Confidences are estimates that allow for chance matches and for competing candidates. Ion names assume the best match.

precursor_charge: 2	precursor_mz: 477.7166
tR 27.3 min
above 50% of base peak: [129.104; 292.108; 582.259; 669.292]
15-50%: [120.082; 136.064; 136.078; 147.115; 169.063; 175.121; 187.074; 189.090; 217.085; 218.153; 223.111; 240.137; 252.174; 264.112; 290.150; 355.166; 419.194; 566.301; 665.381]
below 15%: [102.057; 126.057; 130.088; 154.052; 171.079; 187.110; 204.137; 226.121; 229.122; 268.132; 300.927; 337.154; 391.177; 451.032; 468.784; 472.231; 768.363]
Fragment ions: {"175.12": "y1", "290.15": "y2", "419.19": "y3", "582.26": "y4", "669.29": "y5", "768.36": "y6", "187.07": "b2", "169.06": "b2-H2O", "268.13": "b3-H2O", "355.17": "b4-H2O", "102.06": "a1", "136.08": "Y immonium"}
Leading candidate: EGVSYEDR
Match confidence: 99%
Intensity explained: 39%
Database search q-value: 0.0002
Measured neutral mass: 953.419 Da
Stretches of unproven order: E1-G2

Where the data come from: Protease for the digest: trypsin. Measured on Q Exactive HF-X (HCD).